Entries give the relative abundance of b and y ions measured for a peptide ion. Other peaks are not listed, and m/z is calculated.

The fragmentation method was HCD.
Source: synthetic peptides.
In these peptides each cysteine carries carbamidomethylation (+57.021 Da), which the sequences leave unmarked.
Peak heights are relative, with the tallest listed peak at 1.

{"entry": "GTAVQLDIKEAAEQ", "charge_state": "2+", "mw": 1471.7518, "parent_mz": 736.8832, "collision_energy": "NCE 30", "mz": [1326.690, 1314.690, 1243.653, 1197.647, 1144.584, 1126.610, 1055.573, 1016.526, 926.531, 903.442, 798.436, 788.415, 685.352, 675.331, 622.330, 599.327, 572.796, 570.325, 547.236, 528.290, 457.241, 418.193, 347.156, 329.182, 276.119, 230.114, 159.076, 147.076], "h": [0.10, 0.01, 0.04, 0.14, 0.31, 0.20, 0.07, 0.45, 0.01, 0.50, 0.20, 0.31, 0.12, 0.40, 0.02, 0.08, 0.02, 0.15, 0.05, 0.03, 0.15, 0.03, 0.08, 0.49, 0.16, 0.35, 0.06, 1.00], "ion": ["b13", "y12", "y11", "b12", "y10", "b11", "b10", "y9", "b9", "y8", "b8", "y7", "b7", "y6", "y11 2+", "b12 2+", "y10 2+", "b6", "y5", "b10 2+", "b5", "y4", "y3", "b4", "y2", "b3", "b2", "y1"]}

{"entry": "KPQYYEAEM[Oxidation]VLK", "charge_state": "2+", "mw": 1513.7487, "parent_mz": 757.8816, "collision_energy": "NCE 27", "mz": [1386.661, 1368.650, 1289.608, 1255.566, 1161.550, 1156.498, 1009.463, 998.486, 880.420, 835.423, 809.383, 706.380, 693.834, 684.829, 680.340, 645.308, 635.343, 628.287, 578.753, 517.277, 506.301, 505.235, 359.265, 354.214, 260.197, 226.155, 147.113], "h": [0.23, 0.18, 0.22, 0.31, 0.28, 0.16, 0.15, 0.22, 0.08, 0.10, 0.10, 0.14, 1.00, 0.09, 0.09, 0.02, 0.04, 0.19, 0.41, 0.11, 0.13, 0.05, 0.09, 0.13, 0.29, 0.29, 0.23], "ion": ["y11", "b11", "y10", "b10", "y9", "b9", "b8", "y8", "b7", "y7", "b6", "y6", "y11 2+", "b11 2+", "b5", "y10 2+", "y5", "b10 2+", "b9 2+", "b4", "y4", "b8 2+", "y3", "b3", "y2", "b2", "y1"]}

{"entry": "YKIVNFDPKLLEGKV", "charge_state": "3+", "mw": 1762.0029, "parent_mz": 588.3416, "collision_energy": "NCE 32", "mz": [998.588, 883.561, 880.456, 800.477, 786.508, 736.430, 679.888, 658.413, 630.353, 573.332, 504.318, 442.284, 432.245, 405.250, 393.758, 303.203, 292.166, 246.181, 118.086], "h": [0.10, 0.27, 0.43, 0.11, 0.09, 0.29, 0.12, 0.19, 0.16, 0.14, 0.13, 1.00, 0.12, 0.26, 0.12, 0.25, 0.38, 0.11, 0.17], "ion": ["y9", "y8", "b7", "y14 2+", "y7", "y13 2+", "y12 2+", "y6", "y11 2+", "y10 2+", "b4", "y8 2+", "y4", "b3", "y7 2+", "y3", "b2", "y2", "y1"]}